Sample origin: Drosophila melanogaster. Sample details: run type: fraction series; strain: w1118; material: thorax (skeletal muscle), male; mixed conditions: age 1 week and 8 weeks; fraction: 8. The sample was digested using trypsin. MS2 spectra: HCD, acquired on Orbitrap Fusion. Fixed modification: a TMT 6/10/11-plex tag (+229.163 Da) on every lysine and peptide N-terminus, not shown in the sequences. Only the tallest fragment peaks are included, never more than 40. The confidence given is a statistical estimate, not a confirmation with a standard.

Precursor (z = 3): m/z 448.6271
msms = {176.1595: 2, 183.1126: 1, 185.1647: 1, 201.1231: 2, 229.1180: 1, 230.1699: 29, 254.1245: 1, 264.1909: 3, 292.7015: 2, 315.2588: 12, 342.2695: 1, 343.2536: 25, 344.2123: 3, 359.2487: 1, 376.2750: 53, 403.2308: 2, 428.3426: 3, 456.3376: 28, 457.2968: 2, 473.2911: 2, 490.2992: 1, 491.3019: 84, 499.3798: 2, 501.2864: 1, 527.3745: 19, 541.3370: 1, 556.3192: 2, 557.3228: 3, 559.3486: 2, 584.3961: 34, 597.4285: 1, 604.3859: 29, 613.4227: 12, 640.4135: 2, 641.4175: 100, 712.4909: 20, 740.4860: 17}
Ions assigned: {"201.12": "internal ID-CO", "229.12": "internal ID", "230.17": "tag ion", "315.26": "a1+", "343.25": "b1+", "359.25": "y1-NH3+", "376.28": "y1+", "428.34": "a2+", "456.34": "b2+", "473.29": "y2-H2O+", "491.30": "y2+", "499.38": "a3+", "527.37": "b3+", "584.40": "b4+", "604.39": "y3+", "613.42": "a5+", "641.42": "b5+", "712.49": "a6+", "740.49": "b6+"}
Likeliest peptide: ILAGGVIDK (prob. 0.99)
Molecular formula: C56[13C]8H112N12[15N]2O16 | Calculated monoisotopic mass: 1342.8590 Da | Error: +0.4 ppm | Backbone bonds with an ion: 8 of 8 | From protein: RE31492p (vari, Q8SXI6) | Position in protein: 203-211 | Measured neutral mass: 1342.859 Da